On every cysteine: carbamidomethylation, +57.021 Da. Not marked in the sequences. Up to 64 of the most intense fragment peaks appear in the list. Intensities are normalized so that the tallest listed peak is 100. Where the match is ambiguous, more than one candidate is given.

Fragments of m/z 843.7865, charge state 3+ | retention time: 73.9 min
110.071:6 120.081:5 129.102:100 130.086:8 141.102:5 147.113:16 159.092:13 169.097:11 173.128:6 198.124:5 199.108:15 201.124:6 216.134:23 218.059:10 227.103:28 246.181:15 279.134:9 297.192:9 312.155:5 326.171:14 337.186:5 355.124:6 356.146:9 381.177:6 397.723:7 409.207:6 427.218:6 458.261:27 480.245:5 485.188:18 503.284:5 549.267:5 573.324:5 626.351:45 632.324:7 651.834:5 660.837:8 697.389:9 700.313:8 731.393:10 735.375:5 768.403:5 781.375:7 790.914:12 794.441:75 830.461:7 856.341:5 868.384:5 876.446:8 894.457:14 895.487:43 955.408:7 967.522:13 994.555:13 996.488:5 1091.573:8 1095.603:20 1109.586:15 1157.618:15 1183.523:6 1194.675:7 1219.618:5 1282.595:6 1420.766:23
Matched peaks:
- y1-H2O, 129.10
- y1-NH3, 130.09
- internal-PA-CO, 141.10
- y1, 147.11
- internal-PA, 169.10
- internal-VT-CO, 173.13
- b2-H2O, 198.12
- b2-NH3, 199.11
- internal-VT, 201.12
- b2, 216.13
- internal-PE, 227.10
- y2, 246.18
- internal-PAK, 297.19
- internal-PDV, 312.16
- internal-PEV, 326.17
- internal-PAPA, 337.19
- internal-PEE, 356.15
- internal-PAPD, 381.18
- y8++, 397.72
- internal-PEVT, 427.22
- y4, 458.26
- internal-PAPDV, 480.25
- internal-PEEE, 485.19
- internal-PAPAPD, 549.27
- y6, 626.35
- y7, 697.39
- b6, 700.31
- b14++, 768.40
- y8, 794.44
- y9, 895.49
- y10, 994.56
- b10-H2O, 1091.57
- y11, 1095.60
- b10, 1109.59
- y22++, 1157.62
- y12, 1194.68
- y14, 1420.77
Proposed peptide: SKPEEEPAKLPEVTVTPAPAPDVK [confident]
Precursor error: +0.1 ppm | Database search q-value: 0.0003 | Measured neutral mass: 2528.338 Da | Residues whose order the peaks leave open: S1-K2, P3-E6, P7-L10, P11-E12, P19-A20, P21-D22

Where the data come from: Sample source (organism): Bos taurus. Limited proteolysis coupled to mass spectrometry (LiP-MS) was used to map structural changes in the rod cyclic nucleotide-gated channel when it binds calmodulin, directly in native bovine rod outer segment membranes. Membrane suspensions were incubated with increasing amounts of calmodulin (0-3 ug) and briefly digested with proteinase K (LiP), or mock-treated with water as trypsin-only controls, in quadruplicates. Sample conditions: material: rod outer segment membranes. For digestion, trypsin was used. Instrument and fragmentation method: Orbitrap Exploris 480, HCD.